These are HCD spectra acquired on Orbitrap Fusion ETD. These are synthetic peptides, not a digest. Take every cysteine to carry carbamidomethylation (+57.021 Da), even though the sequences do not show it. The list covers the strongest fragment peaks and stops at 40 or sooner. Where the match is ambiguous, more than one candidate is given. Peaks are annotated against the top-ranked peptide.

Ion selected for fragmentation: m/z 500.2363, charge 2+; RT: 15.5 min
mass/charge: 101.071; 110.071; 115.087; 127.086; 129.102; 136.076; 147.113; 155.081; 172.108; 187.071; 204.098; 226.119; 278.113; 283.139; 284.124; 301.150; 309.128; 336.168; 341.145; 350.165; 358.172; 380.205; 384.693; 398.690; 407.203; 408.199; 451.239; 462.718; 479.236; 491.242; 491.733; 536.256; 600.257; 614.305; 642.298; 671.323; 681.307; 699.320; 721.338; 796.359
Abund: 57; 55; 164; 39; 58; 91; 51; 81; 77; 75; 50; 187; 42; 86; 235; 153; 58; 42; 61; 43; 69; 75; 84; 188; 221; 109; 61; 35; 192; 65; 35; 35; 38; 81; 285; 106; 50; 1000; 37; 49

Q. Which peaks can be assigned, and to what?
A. 204.10 is y2 +QG | 301.15 is y3 +P | 358.17 is y4 +G | 309.13 is b4 | 408.20 is b5 +V | 479.24 is b6 +A | 642.30 is b7 +Y | 699.32 is b8 +G | 350.17 is b8 2+ | 398.69 is b9 2+ +P | 462.72 is b10 2+ +Q | 187.07 is y2-NH3 | 283.14 is y3-H2O | 284.12 is y3-NH3 | 341.15 is y4-NH3 | 681.31 is b8-H2O | 380.21 is a5 | 451.24 is a6 | 614.31 is a7 | 671.32 is a8 | 127.09 is int(GP-CO) | 155.08 is int(GP) | 226.12 is int(PQ) | 101.07 is imm(Q) | 110.07 is imm(H) | 136.08 is imm(Y)

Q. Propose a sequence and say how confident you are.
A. GGGHVAYGPQG
ID confidence: 0.99

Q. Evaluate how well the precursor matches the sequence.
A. We calculate m/z 500.2358, so the error is +1.1 ppm.